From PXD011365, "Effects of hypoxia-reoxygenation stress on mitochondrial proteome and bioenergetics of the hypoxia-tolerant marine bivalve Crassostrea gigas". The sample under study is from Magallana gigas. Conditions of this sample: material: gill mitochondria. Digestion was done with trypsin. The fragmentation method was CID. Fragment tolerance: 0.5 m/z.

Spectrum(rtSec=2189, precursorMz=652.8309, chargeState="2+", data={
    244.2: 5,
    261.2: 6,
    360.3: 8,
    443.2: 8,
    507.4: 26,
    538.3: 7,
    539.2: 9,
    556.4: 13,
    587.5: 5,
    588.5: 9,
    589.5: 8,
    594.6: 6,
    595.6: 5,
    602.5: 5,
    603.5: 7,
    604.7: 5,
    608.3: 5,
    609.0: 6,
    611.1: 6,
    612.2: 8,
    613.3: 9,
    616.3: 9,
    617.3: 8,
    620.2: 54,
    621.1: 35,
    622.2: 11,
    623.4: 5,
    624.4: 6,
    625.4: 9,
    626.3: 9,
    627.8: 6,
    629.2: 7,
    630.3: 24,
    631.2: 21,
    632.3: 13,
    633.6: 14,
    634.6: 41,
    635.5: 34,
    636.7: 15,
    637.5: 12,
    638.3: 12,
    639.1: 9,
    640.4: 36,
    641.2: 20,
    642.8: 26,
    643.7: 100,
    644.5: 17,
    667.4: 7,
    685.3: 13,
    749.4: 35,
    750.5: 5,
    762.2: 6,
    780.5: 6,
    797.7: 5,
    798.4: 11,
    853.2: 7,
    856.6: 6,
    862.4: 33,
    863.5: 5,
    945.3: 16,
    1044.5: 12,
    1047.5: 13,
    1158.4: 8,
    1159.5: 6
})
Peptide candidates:
1. AGEGQLEIM[Oxidation]VNK - 99%
Modified residues: oxidation on M9
Cleavages seen: 7 of 11
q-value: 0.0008
Residues whose order the peaks leave open: A1-E3, G4-Q5, N11-K12
Fragment ions: 261.2 y2, 360.3 y3, 443.2 b5, 507.4 y4, 538.3 b6-18, 539.2 b6-17, 556.4 b6, 608.3 y11-18^2, 620.2 y5, 643.7 prec-18^2, 667.4 b7-18, 685.3 b7, 749.4 y6, 750.5 y6 13C, 780.5 b8-18, 798.4 b8, 862.4 y7, 863.5 y7 13C, 945.3 b9, 1044.5 b10, 1047.5 y9